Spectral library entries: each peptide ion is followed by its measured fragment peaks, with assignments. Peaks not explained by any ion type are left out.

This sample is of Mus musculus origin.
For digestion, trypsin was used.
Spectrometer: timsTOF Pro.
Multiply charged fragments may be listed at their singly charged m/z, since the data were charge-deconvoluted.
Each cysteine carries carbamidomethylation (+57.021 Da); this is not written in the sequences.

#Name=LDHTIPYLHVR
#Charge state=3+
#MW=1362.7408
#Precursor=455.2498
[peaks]
225.096; 6.6 (int. DH-CO)
253.091; 11.8 (int. DH)
274.185; 10.4 (y2)
350.221; 8.1 (int. LHV)
354.139; 11.4 (int. DHT)
394.216; 31.2 (y3-NH3)
411.244; 70.5 (y3)
414.215; 12.5 (int. YLH)
439.230; 18.2 (a4)
449.214; 24.6 (b4-H2O)
467.223; 49.8 (b4)
507.301; 11.4 (y4-NH3)
524.327; 69.9 (y4)
552.316; 9.5 (a5)
562.302; 43.7 (b5-H2O)
580.308; 22.8 (b5)
677.360; 9.8 (b6)
687.396; 55.4 (y5)
767.420; 12.4 (y6-NH3)
784.451; 100.0 (y6)
897.533; 7.6 (y7)
998.574; 9.8 (y8)
Confidence: 0.90

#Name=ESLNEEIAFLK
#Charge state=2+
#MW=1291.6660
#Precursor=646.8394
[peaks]
260.194; 20.7 (y2)
407.264; 33.4 (y3)
416.212; 19.5 (a4)
427.181; 13.8 (b4-NH3)
444.217; 12.9 (b4)
478.294; 30.4 (y4)
591.386; 100.0 (y5)
720.427; 32.0 (y6)
849.485; 41.5 (y7)
946.487; 23.9 (y8-NH3)
963.532; 73.3 (y8)
1163.638; 19.8 (y10)
Confidence: 0.99

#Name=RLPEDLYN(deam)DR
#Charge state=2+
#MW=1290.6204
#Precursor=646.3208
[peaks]
290.142; 9.0 (y2)
387.160; 3.3 (y3-H2O)
405.172; 3.3 (y3)
496.282; 3.9 (b4)
511.726; 4.2 (y8^2)
594.277; 2.4 (b5-NH3)
611.315; 15.7 (b5)
637.807; 2.2 (precursor-NH3^2)
663.311; 2.0 (y5-H2O)
681.320; 7.9 (y5)
1002.484; 14.7 (b8)
1022.447; 4.0 (y8)
1117.509; 3.1 (b9)
1135.518; 2.6 (y9)
1291.629; 100.0 (precursor)
Confidence: 0.90